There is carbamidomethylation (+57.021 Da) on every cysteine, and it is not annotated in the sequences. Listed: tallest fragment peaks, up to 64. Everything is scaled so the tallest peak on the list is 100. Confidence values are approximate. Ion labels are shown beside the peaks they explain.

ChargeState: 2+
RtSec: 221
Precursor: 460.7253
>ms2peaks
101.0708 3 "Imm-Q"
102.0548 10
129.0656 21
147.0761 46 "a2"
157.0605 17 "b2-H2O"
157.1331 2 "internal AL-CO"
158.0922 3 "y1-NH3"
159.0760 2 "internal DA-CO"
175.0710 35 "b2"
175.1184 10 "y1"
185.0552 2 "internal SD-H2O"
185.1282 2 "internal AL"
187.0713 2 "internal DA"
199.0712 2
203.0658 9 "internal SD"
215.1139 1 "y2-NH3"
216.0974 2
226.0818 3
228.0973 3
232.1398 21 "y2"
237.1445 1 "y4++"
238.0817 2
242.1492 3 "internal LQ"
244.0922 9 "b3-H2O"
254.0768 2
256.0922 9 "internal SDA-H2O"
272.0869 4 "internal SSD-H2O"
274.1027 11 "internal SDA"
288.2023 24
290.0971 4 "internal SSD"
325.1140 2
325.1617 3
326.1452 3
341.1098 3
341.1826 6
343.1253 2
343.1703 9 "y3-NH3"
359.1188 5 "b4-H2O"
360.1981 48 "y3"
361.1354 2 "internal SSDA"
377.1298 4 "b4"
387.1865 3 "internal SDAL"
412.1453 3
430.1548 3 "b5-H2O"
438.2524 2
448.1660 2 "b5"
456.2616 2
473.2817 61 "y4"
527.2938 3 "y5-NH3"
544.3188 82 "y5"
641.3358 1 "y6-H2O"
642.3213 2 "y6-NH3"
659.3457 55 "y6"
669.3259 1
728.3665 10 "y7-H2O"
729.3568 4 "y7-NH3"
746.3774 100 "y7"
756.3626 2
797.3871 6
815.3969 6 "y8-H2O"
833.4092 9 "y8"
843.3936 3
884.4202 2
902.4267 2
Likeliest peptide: SSSDALQGR
Certainty: 0.99
PTMs: none
Theoretical neutral mass: 919.4359 Da
Explained intensity: 85%
Backbone bonds with an ion: 8 of 8
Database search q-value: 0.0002
Residues the ladder does not order: none

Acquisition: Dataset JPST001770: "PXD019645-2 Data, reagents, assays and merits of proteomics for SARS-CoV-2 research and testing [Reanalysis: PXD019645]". Protease used: trypsin. Instrument of acquisition: Orbitrap Fusion Lumos.